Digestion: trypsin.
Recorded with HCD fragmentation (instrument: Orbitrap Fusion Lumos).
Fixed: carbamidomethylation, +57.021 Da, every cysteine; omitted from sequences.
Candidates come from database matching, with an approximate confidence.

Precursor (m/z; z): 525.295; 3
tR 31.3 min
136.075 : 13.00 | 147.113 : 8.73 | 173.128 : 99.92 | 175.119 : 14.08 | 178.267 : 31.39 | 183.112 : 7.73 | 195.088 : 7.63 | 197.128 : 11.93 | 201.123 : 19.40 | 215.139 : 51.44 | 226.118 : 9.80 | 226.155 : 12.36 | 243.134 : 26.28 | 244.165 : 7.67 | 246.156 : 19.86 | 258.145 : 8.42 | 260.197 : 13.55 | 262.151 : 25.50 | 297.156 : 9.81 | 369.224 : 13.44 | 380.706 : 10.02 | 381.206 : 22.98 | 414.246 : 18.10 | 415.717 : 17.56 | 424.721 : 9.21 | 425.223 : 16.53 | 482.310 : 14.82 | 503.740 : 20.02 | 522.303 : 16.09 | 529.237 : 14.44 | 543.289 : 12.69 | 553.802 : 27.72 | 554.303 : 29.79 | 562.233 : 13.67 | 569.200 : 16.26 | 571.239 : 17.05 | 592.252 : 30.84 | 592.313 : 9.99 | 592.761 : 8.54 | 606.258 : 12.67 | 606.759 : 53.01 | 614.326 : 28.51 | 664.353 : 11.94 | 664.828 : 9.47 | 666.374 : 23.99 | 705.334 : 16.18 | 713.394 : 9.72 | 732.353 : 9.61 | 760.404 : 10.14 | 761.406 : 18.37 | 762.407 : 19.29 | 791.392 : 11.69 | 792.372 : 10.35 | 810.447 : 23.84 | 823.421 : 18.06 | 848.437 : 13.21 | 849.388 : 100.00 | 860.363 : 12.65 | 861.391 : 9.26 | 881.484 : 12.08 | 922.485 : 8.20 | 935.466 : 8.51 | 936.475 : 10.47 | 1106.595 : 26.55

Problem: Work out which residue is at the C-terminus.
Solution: Arginine, symbol R.

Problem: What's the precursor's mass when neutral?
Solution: Subtract 1.00728 from the m/z and multiply the result by 3: 1572.863 Da.

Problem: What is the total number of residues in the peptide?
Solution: Number of residues: 15.

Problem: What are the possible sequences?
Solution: LEPKPQAPVAEAAPR (confidence 0.99)

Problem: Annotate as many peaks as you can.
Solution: 175.119 is y1; 215.139 is a2; 243.134 is b2; 297.156 is internal PQA; 414.246 is y4; 522.303 is internal PKPQA; 543.289 is y5; 553.802 is y11++; 554.303 is y11++ 13C; 614.326 is y6; 666.374 is y13++; 713.394 is y7; 810.447 is y8; 881.484 is y9; 1106.595 is y11

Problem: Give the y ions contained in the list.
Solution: y1, y4, y5, y6, y7, y8, y9, y11 and y13.